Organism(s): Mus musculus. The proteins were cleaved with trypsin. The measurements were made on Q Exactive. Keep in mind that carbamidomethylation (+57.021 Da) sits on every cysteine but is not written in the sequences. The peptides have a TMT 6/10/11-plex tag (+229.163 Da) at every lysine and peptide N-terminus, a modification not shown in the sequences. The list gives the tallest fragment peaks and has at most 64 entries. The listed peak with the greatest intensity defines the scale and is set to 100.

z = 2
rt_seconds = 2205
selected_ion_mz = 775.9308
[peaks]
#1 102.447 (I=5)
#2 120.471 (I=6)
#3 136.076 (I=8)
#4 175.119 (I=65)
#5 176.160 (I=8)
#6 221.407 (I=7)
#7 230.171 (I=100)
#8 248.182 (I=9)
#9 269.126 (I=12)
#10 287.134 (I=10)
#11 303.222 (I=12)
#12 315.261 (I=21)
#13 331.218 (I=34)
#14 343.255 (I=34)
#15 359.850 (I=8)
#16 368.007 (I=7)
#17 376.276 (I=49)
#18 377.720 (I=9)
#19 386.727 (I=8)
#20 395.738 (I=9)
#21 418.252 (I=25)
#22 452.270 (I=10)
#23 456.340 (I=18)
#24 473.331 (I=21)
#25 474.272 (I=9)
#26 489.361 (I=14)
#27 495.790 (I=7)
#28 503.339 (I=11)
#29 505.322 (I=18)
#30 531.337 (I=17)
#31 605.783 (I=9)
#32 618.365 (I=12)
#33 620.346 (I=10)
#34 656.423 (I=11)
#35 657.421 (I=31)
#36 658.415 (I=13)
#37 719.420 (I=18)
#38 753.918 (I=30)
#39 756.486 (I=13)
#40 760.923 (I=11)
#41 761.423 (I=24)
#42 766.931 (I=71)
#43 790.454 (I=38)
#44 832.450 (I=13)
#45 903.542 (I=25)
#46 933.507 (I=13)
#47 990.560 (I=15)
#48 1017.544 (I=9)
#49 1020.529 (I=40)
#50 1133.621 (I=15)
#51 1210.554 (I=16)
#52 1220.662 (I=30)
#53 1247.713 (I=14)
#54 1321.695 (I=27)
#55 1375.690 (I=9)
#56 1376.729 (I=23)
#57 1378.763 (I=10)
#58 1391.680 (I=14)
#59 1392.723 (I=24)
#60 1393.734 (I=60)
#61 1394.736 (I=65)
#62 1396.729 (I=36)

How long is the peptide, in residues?
Length: 13 residues.

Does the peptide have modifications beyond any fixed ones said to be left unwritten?
No, none.

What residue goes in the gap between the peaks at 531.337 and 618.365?
The residue mass of serine (S) is 87.032, which matches the gap of 87.028.

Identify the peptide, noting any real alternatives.
TSLSTALSSGLER
Reliability: firm

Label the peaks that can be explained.
175.119 -> y1+, 230.171 -> intact tag, 287.134 -> y2-NH3+, 303.222 -> a1+, 331.218 -> b1+, 418.252 -> b2+, 474.272 -> y4+, 503.339 -> a3+, 531.337 -> b3+, 618.365 -> b4+, 719.420 -> b5+, 761.423 -> y7+, 766.931 -> precursor-H2O++, 790.454 -> b6+, 832.450 -> y8+, 903.542 -> b7+, 933.507 -> y9+, 990.560 -> b8+, 1020.529 -> y10+, 1133.621 -> y11+, 1220.662 -> y12+, 1247.713 -> b11+, 1376.729 -> b12+

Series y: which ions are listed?
y1, y4, y7, y8, y9, y10, y11 and y12.